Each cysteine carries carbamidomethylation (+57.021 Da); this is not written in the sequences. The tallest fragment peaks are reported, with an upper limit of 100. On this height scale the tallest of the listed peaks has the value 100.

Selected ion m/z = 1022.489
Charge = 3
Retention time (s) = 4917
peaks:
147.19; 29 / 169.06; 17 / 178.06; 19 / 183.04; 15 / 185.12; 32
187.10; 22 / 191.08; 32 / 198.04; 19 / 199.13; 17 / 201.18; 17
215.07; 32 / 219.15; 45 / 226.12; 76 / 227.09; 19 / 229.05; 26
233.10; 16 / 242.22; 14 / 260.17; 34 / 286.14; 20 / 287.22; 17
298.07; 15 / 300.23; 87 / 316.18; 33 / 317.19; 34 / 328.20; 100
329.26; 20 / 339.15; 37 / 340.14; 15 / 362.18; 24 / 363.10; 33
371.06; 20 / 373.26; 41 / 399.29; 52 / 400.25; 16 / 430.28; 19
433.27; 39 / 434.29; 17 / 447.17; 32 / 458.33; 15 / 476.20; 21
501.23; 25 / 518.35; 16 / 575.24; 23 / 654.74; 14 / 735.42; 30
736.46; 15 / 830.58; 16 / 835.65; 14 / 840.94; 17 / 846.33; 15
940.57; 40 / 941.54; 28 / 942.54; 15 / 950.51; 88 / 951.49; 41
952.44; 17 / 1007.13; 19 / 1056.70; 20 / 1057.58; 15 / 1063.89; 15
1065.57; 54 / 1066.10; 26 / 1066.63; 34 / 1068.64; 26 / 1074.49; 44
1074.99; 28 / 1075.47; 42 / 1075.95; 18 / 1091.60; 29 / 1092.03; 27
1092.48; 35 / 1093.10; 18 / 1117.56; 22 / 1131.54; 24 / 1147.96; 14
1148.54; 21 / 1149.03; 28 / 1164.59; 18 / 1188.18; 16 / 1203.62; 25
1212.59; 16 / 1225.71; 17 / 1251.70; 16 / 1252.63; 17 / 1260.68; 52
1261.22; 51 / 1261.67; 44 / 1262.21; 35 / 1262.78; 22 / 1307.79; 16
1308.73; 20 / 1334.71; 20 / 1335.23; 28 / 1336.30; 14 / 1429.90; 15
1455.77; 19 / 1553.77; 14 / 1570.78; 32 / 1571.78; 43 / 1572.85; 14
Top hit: VDIAFPQLGLCRDQCQVDSQCSDLLK
Assignment confidence: high
Intensity explained: 28%
Bonds covered: 14 of 25
Order not fixed by the main ion series: V1-D2, P6-Q7, G9-Q16, S19-Q20, S22-D23
Identified fragments:
147.19 → y1+ +K
260.17 → y2+ +L
373.26 → y3+ +L
575.24 → y5+ +SD
735.42 → y6+ +C
950.51 → y8+ +SQ
1065.57 → y9+ +D
1164.59 → y10+ +V
1091.60 → y18++
1147.96 → y19++ +L
1260.68 → y21++ +PQ
215.07 → b2+ +VD
328.20 → b3+ +I
399.29 → b4+ +A
242.22 → y2-H2O+
187.10 → a2+
300.23 → a3+
518.35 → a5+
400.25 → b4+ isotope
736.46 → y6+ isotope

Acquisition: Proteins were subjected to digestion with trypsin. Fragmentation used: HCD. Fragments were measured at unit resolution, so match them within 0.5 m/z.